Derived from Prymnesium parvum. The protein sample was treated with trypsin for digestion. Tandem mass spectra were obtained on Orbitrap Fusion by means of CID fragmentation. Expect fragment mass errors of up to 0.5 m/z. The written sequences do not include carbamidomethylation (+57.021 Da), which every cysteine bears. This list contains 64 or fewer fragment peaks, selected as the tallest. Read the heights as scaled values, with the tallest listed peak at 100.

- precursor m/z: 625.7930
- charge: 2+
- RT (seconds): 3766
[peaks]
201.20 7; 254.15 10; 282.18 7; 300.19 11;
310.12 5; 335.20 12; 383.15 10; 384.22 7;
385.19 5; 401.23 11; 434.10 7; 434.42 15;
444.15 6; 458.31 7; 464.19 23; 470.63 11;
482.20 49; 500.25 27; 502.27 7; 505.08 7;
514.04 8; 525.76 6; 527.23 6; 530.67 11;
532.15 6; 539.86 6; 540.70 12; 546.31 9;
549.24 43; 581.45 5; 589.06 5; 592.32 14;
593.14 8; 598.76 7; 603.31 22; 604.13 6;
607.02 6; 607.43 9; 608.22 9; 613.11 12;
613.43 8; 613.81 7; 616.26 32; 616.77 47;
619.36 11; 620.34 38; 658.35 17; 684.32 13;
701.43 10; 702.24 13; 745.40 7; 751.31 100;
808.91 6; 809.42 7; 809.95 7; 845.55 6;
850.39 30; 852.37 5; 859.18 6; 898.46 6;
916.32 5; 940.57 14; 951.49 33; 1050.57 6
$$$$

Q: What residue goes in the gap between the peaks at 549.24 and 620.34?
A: Spacing 71.10 -> alanine (A), residue mass 71.04.

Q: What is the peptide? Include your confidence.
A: EAVTVMADVCR
How sure: very strong

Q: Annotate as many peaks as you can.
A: 335.20 -> y2, 434.42 -> y3, 549.24 -> y4, 620.34 -> y5, 751.31 -> y6, 850.39 -> y7, 951.49 -> y8, 1050.57 -> y9, 525.76 -> y9(2+), 201.20 -> b2, 300.19 -> b3, 401.23 -> b4, 500.25 -> b5, 702.24 -> b7, 916.32 -> b9, 532.15 -> y4-17, 282.18 -> b3-18, 383.15 -> b4-18, 482.20 -> b5-18, 613.43 -> b6-18, 684.32 -> b7-18, 898.46 -> b9-18, 603.31 -> y5-17 or a6, 616.77 -> precursor-18(2+)

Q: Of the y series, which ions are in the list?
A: y2, y3, y4, y5, y6, y7, y8 and y9.

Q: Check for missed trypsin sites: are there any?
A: Zero.

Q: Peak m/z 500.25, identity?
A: The identity of the m/z 500.25 peak is b5: the first 5 residues (EAVTV), charge 1+.